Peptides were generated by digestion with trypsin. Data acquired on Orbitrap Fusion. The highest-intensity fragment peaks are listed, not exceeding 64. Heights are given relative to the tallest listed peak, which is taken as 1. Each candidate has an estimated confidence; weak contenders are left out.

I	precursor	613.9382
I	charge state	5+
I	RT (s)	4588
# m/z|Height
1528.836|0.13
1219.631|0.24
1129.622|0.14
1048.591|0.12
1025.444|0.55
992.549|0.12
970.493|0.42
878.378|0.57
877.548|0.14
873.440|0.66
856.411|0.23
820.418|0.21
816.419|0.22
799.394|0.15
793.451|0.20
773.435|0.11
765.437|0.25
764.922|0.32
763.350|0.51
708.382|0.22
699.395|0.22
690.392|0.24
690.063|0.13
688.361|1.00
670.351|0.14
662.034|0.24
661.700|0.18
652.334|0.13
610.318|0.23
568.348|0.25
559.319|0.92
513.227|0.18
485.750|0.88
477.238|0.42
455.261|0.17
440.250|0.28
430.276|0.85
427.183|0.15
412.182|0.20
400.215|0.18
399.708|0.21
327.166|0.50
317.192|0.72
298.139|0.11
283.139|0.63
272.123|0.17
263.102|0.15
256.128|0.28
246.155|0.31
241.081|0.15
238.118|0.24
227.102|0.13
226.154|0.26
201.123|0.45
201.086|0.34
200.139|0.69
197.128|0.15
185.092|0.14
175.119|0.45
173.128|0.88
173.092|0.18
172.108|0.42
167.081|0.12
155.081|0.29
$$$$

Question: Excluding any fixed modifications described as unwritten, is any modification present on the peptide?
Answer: No.

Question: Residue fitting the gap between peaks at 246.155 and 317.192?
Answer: The gap is 71.037, which matches alanine (A), residue mass 71.037.

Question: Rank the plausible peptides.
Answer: {"AEAKPAPKPEAEPVLKPSAALPGQEELAAR": "99%"}

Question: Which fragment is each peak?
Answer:
ion	m/z
int. PG	155.081
int. PS-H2O	167.081
a2	173.092
y1	175.119
int. PS	185.092
int. PV	197.128
int. AK	200.139
b2	201.086
int. KP	226.154
int. PE	227.102
int. PSA-H2O	238.118
y2	246.155
int. PSA	256.128
b3	272.123
int. PGQ	283.139
int. PEA	298.139
y3	317.192
int. PSAA	327.166
y7-H2O²⁺	399.708
b4	400.215
int. PGQE	412.182
int. PEAE	427.183
y4	430.276
int. PSAAL	440.250
y9-NH3²⁺	477.238
y9²⁺	485.750
y5	559.319
b12²⁺	610.318
b20³⁺	661.700
b20³⁺+i	662.034
y6-H2O	670.351
y6	688.361
b21³⁺	699.395
b14²⁺	708.382
b15²⁺	764.922
b8	793.451
y7-NH3	799.394
y7	816.419
y8-NH3	856.411
y8	873.440
y9	970.493
b21²⁺	1048.591
b12	1219.631
b15	1528.836